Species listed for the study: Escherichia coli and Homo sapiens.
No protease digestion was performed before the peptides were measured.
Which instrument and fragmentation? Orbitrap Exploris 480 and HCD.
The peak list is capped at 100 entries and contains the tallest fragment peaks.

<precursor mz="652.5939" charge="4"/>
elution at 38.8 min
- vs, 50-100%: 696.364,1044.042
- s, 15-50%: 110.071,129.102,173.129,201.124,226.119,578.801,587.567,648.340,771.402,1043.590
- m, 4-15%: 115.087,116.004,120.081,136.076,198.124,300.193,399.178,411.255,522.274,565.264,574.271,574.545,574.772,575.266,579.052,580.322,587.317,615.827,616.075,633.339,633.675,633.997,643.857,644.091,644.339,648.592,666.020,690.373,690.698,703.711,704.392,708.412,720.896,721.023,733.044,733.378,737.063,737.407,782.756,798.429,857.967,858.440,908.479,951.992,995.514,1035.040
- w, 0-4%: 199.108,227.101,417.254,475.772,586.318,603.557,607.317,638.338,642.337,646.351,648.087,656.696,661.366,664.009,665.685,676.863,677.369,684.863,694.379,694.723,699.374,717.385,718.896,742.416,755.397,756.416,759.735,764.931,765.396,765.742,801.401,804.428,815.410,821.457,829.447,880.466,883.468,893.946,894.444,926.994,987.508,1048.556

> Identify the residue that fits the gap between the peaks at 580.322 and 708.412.
Here the gap is 128.090, a match for lysine (K) with its residue mass of 128.095.

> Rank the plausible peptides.
FNHIDKSGLKDSSVEELKKRYGG (very high, 99%)

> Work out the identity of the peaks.
110.071: immonium H | 120.081: immonium F | 136.076: immonium Y | 399.178: b3 | 411.255: y7^2+ | 475.772: y8^2+ | 580.322: y5 | 587.317: y21^4+ | 587.567: y21^4+ isotope | 615.827: y22^4+ | 616.075: y22^4+ isotope | 633.339: y11^2+ | 633.997: b17^3+ | 648.087: p-H2O^4+ | 648.340: p-NH3^4+ | 648.592: p-NH3^4+ isotope | 676.863: y12^2+ | 677.369: y12^2+ isotope | 699.374: y19^3+ | 708.412: y6 | 737.063: y20^3+ | 755.397: b6 | 771.402: b20^3+ | 782.756: y21^3+ | 798.429: y14^2+ | 883.468: y16^2+ | 893.946: b16^2+ | 894.444: b16^2+ isotope | 926.994: y17^2+ | 995.514: b9-NH3 | 1048.556: y19^2+